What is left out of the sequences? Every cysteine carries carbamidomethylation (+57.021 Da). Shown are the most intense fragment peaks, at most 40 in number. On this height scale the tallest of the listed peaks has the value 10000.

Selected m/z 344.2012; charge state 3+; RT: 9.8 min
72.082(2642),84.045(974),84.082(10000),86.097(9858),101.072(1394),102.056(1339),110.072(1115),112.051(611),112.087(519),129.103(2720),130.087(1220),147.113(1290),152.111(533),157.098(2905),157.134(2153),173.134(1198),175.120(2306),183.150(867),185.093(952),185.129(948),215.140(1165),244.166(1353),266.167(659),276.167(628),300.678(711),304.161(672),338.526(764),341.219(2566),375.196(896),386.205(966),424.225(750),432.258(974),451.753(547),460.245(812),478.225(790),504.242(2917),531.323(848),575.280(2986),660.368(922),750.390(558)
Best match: KLEEVERK (confidence 99%)
Modifications: none; Theoretical neutral mass: 1029.5819 Da; Error: -0.1 ppm; Matched intensity: 54%; Taxon: Homo sapiens
What each peak is:
147.113: y1
152.111: y2^2
432.258: y3
531.323: y4
266.167: y4^2
660.368: y5
451.753: y7^2
129.103: y1-18
130.087: y1-17
386.205: y6-18^2
338.526: parent-17^3
72.082: immonium V
84.045: immonium E-18
84.082: immonium K-17
86.097: immonium L/I
102.056: immonium E
112.087: immonium R-17

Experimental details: Taxon: Homo sapiens. Conditions of this sample: treatment: vehicle (DMSO); time: 7 h; method: label-free. The digesting enzyme was trypsin. Frag. method: HCD.